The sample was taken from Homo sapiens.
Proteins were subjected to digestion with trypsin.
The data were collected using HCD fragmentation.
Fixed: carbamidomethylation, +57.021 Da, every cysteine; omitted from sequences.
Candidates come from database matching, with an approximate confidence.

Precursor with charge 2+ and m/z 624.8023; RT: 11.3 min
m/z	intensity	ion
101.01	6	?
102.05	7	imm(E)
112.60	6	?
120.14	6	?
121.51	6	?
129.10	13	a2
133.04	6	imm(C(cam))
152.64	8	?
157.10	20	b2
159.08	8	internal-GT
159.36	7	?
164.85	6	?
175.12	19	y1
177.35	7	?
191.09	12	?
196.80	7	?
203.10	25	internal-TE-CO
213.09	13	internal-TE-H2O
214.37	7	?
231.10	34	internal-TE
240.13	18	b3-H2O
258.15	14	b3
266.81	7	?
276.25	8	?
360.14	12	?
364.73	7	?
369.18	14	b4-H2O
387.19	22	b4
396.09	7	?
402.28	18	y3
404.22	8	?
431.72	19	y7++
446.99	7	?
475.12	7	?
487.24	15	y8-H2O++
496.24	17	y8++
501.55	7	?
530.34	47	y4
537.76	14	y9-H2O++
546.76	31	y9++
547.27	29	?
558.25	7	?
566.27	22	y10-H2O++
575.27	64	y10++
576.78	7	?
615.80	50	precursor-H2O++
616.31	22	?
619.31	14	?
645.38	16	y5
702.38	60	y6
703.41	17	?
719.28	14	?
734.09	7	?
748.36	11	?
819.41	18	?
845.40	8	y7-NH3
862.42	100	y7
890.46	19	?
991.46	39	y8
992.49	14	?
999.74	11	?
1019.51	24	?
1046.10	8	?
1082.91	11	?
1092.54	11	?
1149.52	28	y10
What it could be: {"VGTECGN(deam)QKVR": "probable, 95%", "VGTECGNQ(deam)KVR": "outside chance, 5%"}
Positional isomers that this scan does not fully resolve.
Molecular formula: C49H85N17O19S
Theoretical neutral mass: 1247.5928 Da
Precursor mass error: -2.2 ppm
Intensity explained: 66%
Cleavages seen: 9 of 10
From protein: Filamin-A (FLNA, P21333)
Neutral mass: 1247.590 Da